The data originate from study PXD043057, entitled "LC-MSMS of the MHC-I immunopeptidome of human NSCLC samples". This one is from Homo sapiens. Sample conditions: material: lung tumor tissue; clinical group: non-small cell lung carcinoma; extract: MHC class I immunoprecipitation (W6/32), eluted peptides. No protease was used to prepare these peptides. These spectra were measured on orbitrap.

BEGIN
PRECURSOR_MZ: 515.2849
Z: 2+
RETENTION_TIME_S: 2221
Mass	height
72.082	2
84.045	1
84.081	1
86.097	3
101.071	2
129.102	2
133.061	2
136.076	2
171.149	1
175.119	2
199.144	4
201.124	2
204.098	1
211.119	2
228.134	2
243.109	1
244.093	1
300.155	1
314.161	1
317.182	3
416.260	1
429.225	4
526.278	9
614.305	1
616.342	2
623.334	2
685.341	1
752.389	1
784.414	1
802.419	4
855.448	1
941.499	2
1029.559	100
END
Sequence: ARWAEAVAR
Probability correct: 0.90
Modified residues: none
Elemental formula: C45H72N16O12
Explained intensity: 72%
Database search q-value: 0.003
From protein: Exocyst complex component 3-like protein 2 (EXOC3L2, Q2M3D2)
Protein's organism: Homo sapiens
Measured neutral mass: 1028.555 Da
Residues the ladder does not order: A1-R2, A4-E5
Assignments:
1029.559 → precursor
802.419 → y7
175.119 → y1
211.119 → b2-NH3
72.082 → immonium V
941.499 → y8-NH3
616.342 → y6
855.448 → b8
84.045 → immonium E-H2O
784.414 → b7
416.260 → y4
685.341 → b6
614.305 → b5